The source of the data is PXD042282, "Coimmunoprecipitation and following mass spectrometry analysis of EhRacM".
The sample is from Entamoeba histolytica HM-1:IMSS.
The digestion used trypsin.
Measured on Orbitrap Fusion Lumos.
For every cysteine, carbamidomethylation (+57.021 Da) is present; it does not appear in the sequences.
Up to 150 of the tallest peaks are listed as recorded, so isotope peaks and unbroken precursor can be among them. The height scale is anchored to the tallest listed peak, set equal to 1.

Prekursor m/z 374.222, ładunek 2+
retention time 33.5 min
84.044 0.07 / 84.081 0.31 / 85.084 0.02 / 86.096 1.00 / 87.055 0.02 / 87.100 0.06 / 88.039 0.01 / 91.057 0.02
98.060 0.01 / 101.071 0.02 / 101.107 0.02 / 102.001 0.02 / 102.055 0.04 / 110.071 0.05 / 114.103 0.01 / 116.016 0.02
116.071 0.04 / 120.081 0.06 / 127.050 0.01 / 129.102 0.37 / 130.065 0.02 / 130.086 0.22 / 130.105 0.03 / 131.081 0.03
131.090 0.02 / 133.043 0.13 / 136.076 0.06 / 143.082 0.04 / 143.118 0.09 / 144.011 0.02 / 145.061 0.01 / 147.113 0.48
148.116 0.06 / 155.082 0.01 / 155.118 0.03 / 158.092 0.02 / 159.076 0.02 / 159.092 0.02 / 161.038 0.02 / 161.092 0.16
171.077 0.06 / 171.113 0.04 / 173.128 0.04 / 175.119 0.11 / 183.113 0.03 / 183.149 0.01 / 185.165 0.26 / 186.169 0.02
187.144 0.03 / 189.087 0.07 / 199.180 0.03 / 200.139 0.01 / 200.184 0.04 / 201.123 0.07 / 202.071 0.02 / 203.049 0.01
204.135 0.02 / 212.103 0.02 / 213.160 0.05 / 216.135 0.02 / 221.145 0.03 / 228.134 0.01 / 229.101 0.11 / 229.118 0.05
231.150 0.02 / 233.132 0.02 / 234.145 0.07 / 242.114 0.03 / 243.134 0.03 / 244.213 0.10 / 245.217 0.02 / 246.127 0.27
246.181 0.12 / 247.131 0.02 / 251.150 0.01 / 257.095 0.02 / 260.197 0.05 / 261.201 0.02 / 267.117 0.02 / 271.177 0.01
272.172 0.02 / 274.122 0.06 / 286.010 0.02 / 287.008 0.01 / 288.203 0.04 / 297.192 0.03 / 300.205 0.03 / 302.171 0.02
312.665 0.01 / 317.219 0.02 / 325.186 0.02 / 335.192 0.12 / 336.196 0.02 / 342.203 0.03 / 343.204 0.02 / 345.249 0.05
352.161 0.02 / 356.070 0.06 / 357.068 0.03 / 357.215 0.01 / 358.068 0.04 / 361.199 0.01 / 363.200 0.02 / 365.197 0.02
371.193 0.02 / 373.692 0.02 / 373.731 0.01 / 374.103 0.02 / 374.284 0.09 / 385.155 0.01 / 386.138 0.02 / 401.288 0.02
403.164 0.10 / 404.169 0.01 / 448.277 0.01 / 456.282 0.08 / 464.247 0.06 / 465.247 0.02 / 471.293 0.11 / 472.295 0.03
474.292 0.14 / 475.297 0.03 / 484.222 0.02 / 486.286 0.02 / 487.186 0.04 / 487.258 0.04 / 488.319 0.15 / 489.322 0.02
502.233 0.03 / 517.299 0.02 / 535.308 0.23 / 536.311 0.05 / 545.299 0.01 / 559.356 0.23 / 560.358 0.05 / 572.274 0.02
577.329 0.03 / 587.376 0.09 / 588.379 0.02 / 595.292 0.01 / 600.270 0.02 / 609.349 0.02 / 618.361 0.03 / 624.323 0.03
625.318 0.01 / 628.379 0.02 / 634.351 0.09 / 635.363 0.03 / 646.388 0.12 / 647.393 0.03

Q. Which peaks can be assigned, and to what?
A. 86.096 immonium L/I | 87.100 immonium L/I 13C | 158.092 y1-NH3 | 161.092 a2 | 171.077 b2-H2O | 175.119 y1 | 189.087 b2 | 242.114 b3-H2O | 271.177 y2-NH3 | 288.203 y2 | 401.288 y3 | 471.293 y4-NH3 | 472.295 y4-NH3 13C | 488.319 y4 | 489.322 y4 13C | 559.356 y5 | 560.358 y5 13C | 628.379 y6-H2O | 646.388 y6 | 647.393 y6 13C

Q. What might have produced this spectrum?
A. TSASLLR
Posterior probability: 99%

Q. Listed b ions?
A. b2.

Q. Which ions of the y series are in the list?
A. y1, y2, y3, y4, y5 and y6.